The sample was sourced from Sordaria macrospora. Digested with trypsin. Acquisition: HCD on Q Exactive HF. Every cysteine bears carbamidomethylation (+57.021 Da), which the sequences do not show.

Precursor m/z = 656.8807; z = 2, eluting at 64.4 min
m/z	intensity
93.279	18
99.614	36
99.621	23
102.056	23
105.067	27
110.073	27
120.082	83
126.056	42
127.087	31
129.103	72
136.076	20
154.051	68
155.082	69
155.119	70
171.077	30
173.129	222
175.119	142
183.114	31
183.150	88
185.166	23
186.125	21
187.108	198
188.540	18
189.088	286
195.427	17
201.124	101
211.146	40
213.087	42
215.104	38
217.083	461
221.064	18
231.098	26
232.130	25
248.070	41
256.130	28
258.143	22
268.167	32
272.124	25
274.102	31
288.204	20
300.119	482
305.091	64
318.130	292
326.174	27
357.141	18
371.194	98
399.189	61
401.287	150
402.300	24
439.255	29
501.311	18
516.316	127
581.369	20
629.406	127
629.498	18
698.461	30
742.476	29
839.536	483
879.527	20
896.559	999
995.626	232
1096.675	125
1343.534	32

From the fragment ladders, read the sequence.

Converting the precursor at m/z 656.8807 (2+) to neutral mass gives 1311.747 Da.

Stepping through the y ions from the C-terminus, beginning from water plus a proton (19.018):
y1 175.119: +156.101 = R
y2 288.204: +113.085 = L/I
y3 401.287: +113.083 = L/I
y4 516.316: +115.029 = D
y5 629.406: +113.090 = L/I
y7 839.536: +210.130 = a gap (could be L/I + P, in either order)
y8 896.559: +57.023 = G
y9 995.626: +99.067 = V
y10 1096.675: +101.049 = T
Subtract the last y ion from the whole peptide (MH+): 216.08 = a gap (could be D + T, or E + S, in either order)

b-ion ladder, read starting at the N-terminus, from a single proton (1.007):
b2 217.083: +216.076 = a gap (could be D + T, or E + S, in either order)
b3 318.130: +101.047 = T

Together the steps give [216.076]TVG[210.130]LDLLR, with each open stretch written as its mass. Read L as L or I.

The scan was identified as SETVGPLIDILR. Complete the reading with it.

216.076: SE, 216.075 by calculation
210.130: PL, 210.137 by calculation
The whole peptide comes to 1311.740 Da, against 1311.747 measured.

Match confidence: 0.99
Matched peaks: Imm-E (102.06), int. GP-CO (127.09), int. GP (155.08), int. TV-CO (173.13), y1 (175.12), int. TV-H2O (183.11), int. PL-CO (183.15), a2 (189.09), int. TV (201.12), int. PL (211.15), int. ET-H2O (213.09), b2 (217.08), int. ET (231.10), int. TVG (258.14), int. GPL (268.17), y2 (288.20), b3-H2O (300.12), b3 (318.13), b4-H2O (399.19), y3 (401.29), int. PLID (439.26), y4 (516.32), y5 (629.41), y7 (839.54), y8-NH3 (879.53), y8 (896.56), y9 (995.63), y10 (1096.68)